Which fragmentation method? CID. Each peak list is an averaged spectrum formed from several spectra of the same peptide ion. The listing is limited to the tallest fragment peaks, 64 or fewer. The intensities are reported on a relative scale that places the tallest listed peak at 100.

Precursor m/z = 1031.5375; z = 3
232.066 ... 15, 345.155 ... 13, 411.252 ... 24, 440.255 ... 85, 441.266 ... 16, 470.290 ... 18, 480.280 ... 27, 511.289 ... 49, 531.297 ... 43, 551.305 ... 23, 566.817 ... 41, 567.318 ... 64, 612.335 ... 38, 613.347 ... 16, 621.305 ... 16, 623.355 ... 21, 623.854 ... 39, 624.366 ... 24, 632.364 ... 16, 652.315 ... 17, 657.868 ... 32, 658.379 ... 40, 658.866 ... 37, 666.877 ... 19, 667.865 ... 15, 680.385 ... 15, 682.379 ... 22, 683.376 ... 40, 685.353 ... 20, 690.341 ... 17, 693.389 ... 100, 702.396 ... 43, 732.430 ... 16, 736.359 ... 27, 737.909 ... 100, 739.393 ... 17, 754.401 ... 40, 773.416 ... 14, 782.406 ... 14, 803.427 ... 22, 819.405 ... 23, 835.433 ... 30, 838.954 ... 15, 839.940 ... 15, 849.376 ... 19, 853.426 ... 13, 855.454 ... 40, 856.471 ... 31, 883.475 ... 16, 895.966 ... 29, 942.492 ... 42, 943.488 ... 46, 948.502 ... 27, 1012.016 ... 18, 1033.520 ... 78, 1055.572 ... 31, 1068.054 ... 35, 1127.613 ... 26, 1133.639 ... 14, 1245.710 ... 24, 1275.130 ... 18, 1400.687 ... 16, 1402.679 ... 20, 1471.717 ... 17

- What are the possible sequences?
  ALSAAHNAVLLALSAAM[+15.9949]AGGC[+57.0215]ALSTAATAPAPR - firm

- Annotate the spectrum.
  y4 (440.255), y5 (511.289), y6 (612.335), y7 (683.376), y8 (754.401), y9 (855.454), y10 (942.492), y11 (1055.572), y15 (1400.687), y16 (1471.717), b8 (736.359), b9 (835.433), b10 (948.502), b11++ (531.297), b12++ (566.817), b13 (1245.710), b13++ (623.355), b14++ (666.877), b15++ (702.396), b16++ (737.909), b14-H2O++ (657.868), b14-NH3++ (658.379), b15-H2O++ (693.389), b31-NH3++ (1402.679), int. C[+57.0215]AL (345.155), y4 iso1 (441.266), y6 iso1 (613.347), y9 iso1 (856.471), y10 iso1 (943.488)

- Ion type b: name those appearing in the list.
  b8, b9, b10, b11, b12, b13, b14, b15 and b16.

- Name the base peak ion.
  The peak at m/z 693.389 is b15-H2O++: the first 15 residues (ALSAAHNAVLLALSA), charge 2+ after loss of water.